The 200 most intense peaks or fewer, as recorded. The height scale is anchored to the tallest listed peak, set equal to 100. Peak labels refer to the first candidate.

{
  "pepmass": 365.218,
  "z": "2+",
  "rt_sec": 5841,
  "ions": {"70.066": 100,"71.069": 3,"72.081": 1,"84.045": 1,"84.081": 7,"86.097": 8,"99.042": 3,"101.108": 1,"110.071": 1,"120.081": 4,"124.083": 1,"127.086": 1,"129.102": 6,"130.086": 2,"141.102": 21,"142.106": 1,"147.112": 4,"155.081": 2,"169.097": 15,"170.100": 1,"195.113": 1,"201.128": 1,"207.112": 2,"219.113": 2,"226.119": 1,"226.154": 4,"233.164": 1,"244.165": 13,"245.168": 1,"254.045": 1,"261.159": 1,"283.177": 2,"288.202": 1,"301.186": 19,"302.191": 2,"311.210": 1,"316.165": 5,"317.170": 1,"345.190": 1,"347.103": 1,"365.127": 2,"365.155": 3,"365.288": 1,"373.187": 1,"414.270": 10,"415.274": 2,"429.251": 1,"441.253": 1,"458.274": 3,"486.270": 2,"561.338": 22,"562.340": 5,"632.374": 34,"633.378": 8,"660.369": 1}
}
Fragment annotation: y(1)+ +K (147.112), y(2)+ +P (244.165), y(3)+ +G (301.186), y(4)+ +L (414.270), y(5)+ +F (561.338), y(6)+ +A (632.374), b(2)+ +PA (169.097), b(3)+ +F (316.165), b(4)+ +L (429.251), b(5)+ +G (486.270), y(1)-H2O+ (129.102), y(1)-NH3+ (130.086), y(2)-H2O+ (226.154), y(3)-H2O+ (283.177), a(2)+ (141.102), a(5)+ (458.274), int(GP-CO) (127.086), int(GP) (155.081), int(AF) (219.113), int(FL-CO) (233.164), int(FL) (261.159), immonium P (70.066), immonium K-NH3 (84.081), immonium L/I (86.097), immonium K (101.108), immonium F (120.081), immonium P M+1 (71.069), a(2)+ M+1 (142.106), b(2)+ M+1 (170.100), y(2)+ M+1 (245.168), y(3)+ M+1 (302.191), b(3)+ M+1 (317.170), y(4)+ M+1 (415.274), y(5)+ M+1 (562.340), y(6)+ M+1 (633.378)
Interpretation: PAFLGPK, probability 99%
PTMs: none
Bonds covered: 6 of 6
Precursor neutral mass: 728.421 Da
Termini: one end was not made by the enzyme
Residues the ladder does not order: none

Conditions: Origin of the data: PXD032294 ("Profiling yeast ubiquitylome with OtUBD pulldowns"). Organism: Saccharomyces cerevisiae. Conditions of this sample: material: whole cell lysate, affinity pulldown eluate; medium: YPD; time: mid-exponential phase. The sample was digested using trypsin. Analysis was carried out on Q Exactive.